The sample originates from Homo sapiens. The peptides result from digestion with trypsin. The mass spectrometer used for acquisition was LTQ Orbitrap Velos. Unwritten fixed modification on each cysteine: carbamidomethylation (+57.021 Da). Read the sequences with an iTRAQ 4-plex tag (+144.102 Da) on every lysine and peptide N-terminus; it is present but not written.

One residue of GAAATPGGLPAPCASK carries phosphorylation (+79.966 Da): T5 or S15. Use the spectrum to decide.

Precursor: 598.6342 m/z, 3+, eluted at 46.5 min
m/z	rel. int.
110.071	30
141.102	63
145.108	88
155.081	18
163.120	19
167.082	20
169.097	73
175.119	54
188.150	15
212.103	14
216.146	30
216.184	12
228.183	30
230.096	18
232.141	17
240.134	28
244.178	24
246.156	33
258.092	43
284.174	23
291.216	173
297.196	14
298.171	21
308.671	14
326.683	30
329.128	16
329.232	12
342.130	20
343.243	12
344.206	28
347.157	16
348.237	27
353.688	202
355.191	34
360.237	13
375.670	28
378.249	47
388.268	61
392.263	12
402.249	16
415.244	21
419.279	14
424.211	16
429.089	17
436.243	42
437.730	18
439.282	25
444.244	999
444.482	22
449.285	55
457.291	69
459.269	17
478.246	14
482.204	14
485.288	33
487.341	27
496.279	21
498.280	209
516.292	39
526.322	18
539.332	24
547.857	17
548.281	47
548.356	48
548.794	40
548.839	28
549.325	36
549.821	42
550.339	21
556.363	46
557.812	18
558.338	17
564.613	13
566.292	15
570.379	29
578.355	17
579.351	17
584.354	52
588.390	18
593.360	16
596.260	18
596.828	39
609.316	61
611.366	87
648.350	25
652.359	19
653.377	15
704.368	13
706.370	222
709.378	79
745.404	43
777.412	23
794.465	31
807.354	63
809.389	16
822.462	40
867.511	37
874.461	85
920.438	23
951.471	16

The location is T5: GAAAT[Phospho]PGGLPAPCASK. Modification at T5 explains y5++ at 353.688, y5 at 706.370 and y7 at 874.461; modification at S15 does not.

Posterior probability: 99%
Marked peaks: y1 291.216, y2 378.249, y3 449.285, y4 609.316, y5 706.370, y5++ 353.688, y6 777.412, y7 874.461, y7++ 437.730, b3 344.206, b4 415.244, b5 596.260, b8 807.354, b9 920.438, y2-H2O 360.237, b5-H3PO4 498.280, b7-H3PO4 652.359, b8-H3PO4 709.378, b9-H3PO4 822.462, internal PGG 212.103, internal APC 329.128, tag ion 145.108